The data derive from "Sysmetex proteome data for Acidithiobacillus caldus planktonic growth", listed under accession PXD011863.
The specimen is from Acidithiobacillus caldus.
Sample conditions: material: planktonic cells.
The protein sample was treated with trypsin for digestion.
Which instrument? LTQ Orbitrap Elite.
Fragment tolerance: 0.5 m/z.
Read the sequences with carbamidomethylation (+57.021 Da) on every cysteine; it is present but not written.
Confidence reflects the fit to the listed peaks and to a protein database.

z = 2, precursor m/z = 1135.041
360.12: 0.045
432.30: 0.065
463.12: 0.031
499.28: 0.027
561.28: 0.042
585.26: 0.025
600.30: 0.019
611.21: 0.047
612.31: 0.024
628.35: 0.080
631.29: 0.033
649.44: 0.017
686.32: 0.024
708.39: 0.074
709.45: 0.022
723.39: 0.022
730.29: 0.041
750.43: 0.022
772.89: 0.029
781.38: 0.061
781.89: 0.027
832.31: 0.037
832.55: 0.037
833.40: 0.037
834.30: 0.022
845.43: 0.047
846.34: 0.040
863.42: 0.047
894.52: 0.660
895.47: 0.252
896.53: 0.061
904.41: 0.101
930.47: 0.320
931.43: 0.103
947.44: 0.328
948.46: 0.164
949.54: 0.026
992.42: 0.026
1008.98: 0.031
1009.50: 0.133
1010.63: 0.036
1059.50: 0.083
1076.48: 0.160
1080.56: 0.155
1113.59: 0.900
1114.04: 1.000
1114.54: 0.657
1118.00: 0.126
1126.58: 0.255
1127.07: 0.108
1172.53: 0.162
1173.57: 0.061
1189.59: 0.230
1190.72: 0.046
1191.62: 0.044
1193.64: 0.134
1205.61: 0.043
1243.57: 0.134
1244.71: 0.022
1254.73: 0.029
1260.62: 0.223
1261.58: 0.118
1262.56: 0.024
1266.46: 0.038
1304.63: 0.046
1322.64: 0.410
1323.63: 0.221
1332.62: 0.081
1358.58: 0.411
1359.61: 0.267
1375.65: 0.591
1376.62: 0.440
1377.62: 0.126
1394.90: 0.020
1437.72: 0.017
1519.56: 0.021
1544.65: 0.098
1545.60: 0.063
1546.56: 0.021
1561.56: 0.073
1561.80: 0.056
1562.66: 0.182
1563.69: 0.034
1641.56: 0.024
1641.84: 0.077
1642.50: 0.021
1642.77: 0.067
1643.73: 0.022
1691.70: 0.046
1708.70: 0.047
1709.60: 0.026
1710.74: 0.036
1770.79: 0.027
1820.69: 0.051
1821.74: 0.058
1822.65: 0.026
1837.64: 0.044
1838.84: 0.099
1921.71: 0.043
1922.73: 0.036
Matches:
  [+43.0058]-VAREEGFDEIADWFETLAK (70%)
Precursor neutral mass: 2268.067 Da
Annotated peaks: 894.52 y7 | 1375.65 b12 | 1376.62 b12 13C | 1358.58 b12-NH3 | 1322.64 y11 | 947.44 b8 | 930.47 b8-NH3 | 1359.61 b12-NH3 13C | 895.47 y7 13C | 1189.59 b10 | 1260.62 b11 | 1323.63 y11 13C | 948.46 b8 13C | 1172.53 b10-NH3 | 1076.48 b9 | 1080.56 y9 | 1193.64 y10 | 1243.57 b11-NH3 | 1009.50 y8 | 1261.58 b11 13C | 931.43 b8-NH3 13C | 1544.65 b13-NH3 | 1059.50 b9-NH3 | 628.35 b5 | 1641.84 y14 | 708.39 y6 | 1561.56 b13 | 432.30 y4 | 1545.60 b13-NH3 13C | 1173.57 b10-NH3 13C | 1821.74 b15-NH3 13C | 1820.69 b15-NH3 | 1708.70 b14 | 611.21 b5-NH3 | 1304.63 y11-H2O | 1190.72 b10 13C | 1691.70 b14-NH3 | 561.28 y5 | 832.55 b7 | 1010.63 y8 13C | 1770.79 y15 | 499.28 b4 | 992.42 y8-NH3 | 1709.60 b14 13C | 612.31 b5-NH3 13C | 709.45 y6 13C | 1244.71 b11-NH3 13C | 600.30 a5 | 1437.72 y12